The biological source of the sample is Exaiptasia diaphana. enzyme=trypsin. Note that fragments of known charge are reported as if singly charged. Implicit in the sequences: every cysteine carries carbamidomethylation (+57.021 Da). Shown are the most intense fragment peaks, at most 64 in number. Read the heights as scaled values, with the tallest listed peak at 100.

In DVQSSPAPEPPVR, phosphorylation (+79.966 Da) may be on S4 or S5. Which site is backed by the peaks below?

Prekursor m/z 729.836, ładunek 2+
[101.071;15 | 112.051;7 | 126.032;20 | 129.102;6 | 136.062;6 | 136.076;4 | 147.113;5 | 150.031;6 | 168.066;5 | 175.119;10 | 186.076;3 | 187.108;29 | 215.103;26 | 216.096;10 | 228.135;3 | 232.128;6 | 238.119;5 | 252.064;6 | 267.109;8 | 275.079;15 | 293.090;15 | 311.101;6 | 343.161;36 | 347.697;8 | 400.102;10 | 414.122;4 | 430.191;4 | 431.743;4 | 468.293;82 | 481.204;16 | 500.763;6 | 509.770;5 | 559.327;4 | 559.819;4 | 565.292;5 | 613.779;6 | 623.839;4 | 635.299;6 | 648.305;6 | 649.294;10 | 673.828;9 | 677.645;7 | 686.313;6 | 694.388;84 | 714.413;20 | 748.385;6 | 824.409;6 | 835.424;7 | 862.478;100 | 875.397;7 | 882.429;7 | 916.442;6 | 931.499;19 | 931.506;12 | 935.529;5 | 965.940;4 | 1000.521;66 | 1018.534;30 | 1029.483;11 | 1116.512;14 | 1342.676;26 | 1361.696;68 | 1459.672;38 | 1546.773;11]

The location is S5: DVQSS[Phospho]PAPEPPVR. Evidence: b4 at 430.191 and y9 at 1029.483. Fits S5. Does not fit S4.

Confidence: 99%
Fragment ions:
101.071: immonium Q
175.119: y1
187.108: a2
215.103: b2
216.096: int. QS
228.135: int. VQ
343.161: b3
347.697: y6++
430.191: b4
431.743: y8++
468.293: y4
509.770: y10-H3PO4++
613.779: y11-H2O++
694.388: y6
862.478: y8
931.499: y9-H3PO4
1018.534: y10-H3PO4
1029.483: y9
1116.512: y10